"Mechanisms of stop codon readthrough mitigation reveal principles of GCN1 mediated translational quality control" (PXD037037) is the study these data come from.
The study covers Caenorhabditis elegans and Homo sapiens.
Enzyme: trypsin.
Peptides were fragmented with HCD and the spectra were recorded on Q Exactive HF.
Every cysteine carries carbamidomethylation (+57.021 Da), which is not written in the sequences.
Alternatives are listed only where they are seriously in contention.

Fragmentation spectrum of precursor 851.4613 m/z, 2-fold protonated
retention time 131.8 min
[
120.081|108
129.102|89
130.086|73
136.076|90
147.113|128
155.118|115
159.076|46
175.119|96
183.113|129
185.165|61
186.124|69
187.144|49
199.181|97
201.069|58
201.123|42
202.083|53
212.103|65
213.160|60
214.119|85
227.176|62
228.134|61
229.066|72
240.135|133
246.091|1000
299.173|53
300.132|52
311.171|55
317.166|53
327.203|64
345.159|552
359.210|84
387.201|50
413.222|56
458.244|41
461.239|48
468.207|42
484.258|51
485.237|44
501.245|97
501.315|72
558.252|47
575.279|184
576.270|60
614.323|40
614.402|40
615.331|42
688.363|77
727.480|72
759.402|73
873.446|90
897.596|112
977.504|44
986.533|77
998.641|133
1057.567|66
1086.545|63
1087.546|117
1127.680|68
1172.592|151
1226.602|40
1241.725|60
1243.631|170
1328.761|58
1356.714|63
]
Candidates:
- ATSNSNETGLLINVIR: 0.90
Precursor error: +1.4 ppm; Matched intensity: 11%; Species: Caenorhabditis elegans; Neutral mass: 1700.908 Da
Assigned peaks: 175.119 (y1), 501.315 (y4), 614.402 (y5), 727.480 (y6), 897.596 (y8), 998.641 (y9), 1127.680 (y10), 1241.725 (y11), 1328.761 (y12)